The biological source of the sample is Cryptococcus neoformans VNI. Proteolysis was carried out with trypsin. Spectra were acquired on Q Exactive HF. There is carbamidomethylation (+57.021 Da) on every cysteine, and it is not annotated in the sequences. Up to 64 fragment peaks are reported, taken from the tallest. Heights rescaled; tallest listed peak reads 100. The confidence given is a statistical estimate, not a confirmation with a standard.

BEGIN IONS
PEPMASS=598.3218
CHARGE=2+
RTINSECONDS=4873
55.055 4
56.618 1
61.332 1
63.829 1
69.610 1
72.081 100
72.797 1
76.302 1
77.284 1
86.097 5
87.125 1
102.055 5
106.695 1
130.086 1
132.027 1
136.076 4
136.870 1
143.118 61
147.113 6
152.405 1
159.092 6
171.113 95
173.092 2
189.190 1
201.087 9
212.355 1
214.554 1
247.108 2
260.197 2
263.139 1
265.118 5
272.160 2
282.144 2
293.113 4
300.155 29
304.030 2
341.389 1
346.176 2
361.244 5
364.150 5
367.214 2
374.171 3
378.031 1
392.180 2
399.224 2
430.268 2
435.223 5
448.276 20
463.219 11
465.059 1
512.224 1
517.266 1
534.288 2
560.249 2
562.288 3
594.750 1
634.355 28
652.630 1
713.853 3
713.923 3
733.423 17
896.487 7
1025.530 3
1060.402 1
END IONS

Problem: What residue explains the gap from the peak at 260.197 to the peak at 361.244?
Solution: Peak-to-peak difference 101.047; matches threonine (T), residue mass 101.048.

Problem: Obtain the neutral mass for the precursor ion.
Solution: Applying (m/z − 1.00728) × 2 yields 1194.629 Da.

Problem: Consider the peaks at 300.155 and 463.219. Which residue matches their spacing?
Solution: Delta = 163.064; match: tyrosine (Y) (residue mass 163.063).

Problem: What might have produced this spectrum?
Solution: VAEYVWSTLK
Est. probability: 99%

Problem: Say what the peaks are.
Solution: immonium V = 72.081; b2+ = 171.113; a2+ = 143.118; b3+ = 300.155; y5+ = 634.355; y4+ = 448.276; y6+ = 733.423; b4+ = 463.219; int AE = 201.087; y7+ = 896.487; immonium W = 159.092; y1+ = 147.113; int AEY = 364.150; immonium E = 102.055; y3+ = 361.244; immonium L/I = 86.097; a4+ = 435.223; int EY-CO = 265.118; int EY = 293.113; immonium Y = 136.076; y8+ = 1025.530; int EYV-H2O = 374.171; b5+ = 562.288; y6++ = 367.214; int AE-CO = 173.092; y2+ = 260.197; a3+ = 272.160; y4-H2O+ = 430.268; int EYV = 392.180; a5+ = 534.288; b3-H2O+ = 282.144; y1-NH3+ = 130.086; int YV = 263.139